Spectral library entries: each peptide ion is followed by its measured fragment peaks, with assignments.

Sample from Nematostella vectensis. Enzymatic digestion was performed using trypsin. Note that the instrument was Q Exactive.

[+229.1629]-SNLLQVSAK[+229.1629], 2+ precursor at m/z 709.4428
100.103, 2.8
158.136, 6.2
176.159, 20.1
188.159, 11.3
200.139, 2.1 [internal NL-CO]
219.146, 2.8
228.134, 2.9 [internal NL]
229.165, 2.2
230.169, 100.0 [intact tag]
242.149, 2.0 [internal LQ]
289.206, 8.8 [a1]
301.243, 5.2
313.242, 2.1
317.201, 18.0 [b1]
329.237, 7.7
334.228, 2.2
341.217, 2.1 [internal NLL]
376.274, 37.2 [y1]
403.249, 6.6 [a2]
413.233, 2.0 [b2-H2O]
431.244, 35.9 [b2]
432.226, 2.6
442.322, 3.8
447.312, 20.4 [y2]
516.333, 30.1 [a3]
529.353, 3.3
534.343, 56.0 [y3]
539.337, 3.0
544.328, 49.1 [b3]
592.374, 2.4
600.389, 2.1
629.416, 8.4 [a4]
633.411, 36.7 [y4]
657.411, 44.2 [b4]
674.437, 5.4
694.438, 2.8
700.435, 15.5 [parent-H2O^2+]
727.404, 3.0
743.458, 4.6 [y5-H2O]
757.474, 7.7 [a5]
761.469, 32.4 [y5]
785.469, 55.6 [b5]
800.518, 3.5
828.445, 5.7
856.542, 5.0 [y6-H2O]
874.553, 27.7 [y6]
884.537, 29.0 [b6]
953.558, 3.0 [b7-H2O]
957.647, 6.7
971.568, 14.5 [b7]
984.543, 2.5
987.636, 7.9 [y7]
1024.597, 4.7 [b8-H2O]
1042.608, 6.4 [b8]
1060.615, 3.7
1101.681, 8.1 [y8]
1169.567, 8.1
1188.711, 12.9
1241.736, 2.2
1242.728, 8.2
1259.749, 34.1
1260.746, 76.5
1298.768, 7.9
1400.847, 32.8
Estimated probability: 0.99